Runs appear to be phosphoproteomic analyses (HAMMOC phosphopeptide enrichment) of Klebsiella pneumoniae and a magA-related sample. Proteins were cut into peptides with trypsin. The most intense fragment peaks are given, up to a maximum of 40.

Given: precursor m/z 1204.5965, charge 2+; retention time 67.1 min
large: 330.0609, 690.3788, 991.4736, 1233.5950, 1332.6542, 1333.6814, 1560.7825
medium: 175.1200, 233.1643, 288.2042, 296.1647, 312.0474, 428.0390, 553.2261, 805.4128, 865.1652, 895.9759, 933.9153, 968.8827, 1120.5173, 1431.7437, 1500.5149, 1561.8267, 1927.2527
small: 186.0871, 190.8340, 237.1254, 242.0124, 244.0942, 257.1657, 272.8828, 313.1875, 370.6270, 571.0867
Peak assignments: y1 +R 175.1200; y2 +I 288.2042; y6 690.3788; y7 +D 805.4128; y9 +GE 991.4736; y10 +E 1120.5173; y11 +L 1233.5950; y12 +V 1332.6542; y13 +V 1431.7437; y14 +E 1560.7825; a2 233.1643
Peptide call: FISTDGNLEVVLEGEDVSSEIR 90%
Modified residues: none; Share of listed intensity explained: 58%; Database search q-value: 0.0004; Neutral mass: 2407.178 Da; Order taken from the database: F1-L8, G14-E15, V17-E20